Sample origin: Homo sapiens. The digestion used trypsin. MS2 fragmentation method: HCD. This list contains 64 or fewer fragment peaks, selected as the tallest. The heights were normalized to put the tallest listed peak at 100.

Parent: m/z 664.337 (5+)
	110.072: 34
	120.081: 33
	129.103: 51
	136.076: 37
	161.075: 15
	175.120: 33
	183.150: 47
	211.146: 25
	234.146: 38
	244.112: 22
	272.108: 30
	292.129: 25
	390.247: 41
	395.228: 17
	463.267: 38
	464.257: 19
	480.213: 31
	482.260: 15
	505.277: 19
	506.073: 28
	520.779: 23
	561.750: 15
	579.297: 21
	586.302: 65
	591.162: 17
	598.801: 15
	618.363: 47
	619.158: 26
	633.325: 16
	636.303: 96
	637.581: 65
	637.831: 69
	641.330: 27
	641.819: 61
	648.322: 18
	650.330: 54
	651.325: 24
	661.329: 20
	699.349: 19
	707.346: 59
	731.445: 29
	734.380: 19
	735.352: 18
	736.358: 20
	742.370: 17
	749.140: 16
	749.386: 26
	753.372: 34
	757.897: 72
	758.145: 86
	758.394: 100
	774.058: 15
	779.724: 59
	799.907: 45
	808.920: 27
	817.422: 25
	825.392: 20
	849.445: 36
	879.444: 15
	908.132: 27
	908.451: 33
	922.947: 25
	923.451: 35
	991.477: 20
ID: C(+57.02)KPPLSSPILELHSEDTLQMDGHILDSKR as its M+1 isotope
Est. probability: 75%
Could also be: C(+57.02)KPPLSSPILELHSEDTLQ(+0.98)MDGHILDSKR 15%
Protein match: Leucine carboxyl methyltransferase 1 (LCMT1, Q9UIC8)
Position in protein: 136-164
Fragment ions, assuming the first: {"110.072": "imm. H", "175.120": "y1", "272.108": "b2-17", "390.247": "y3", "395.228": "internal-PPLS", "463.267": "y8^2+", "482.260": "b9-17^2+", "505.277": "y4", "520.779": "y9^2+", "579.297": "b5-17", "586.302": "y10^2+", "618.363": "y5", "641.330": "y11-18^2+", "641.819": "y11-17^2+", "650.330": "y11^2+", "661.329": "y17^3+", "731.445": "y6", "779.724": "y20^3+", "817.422": "y21^3+", "922.947": "y16^2+", "923.451": "y16^2+ iso1", "991.477": "y17^2+"}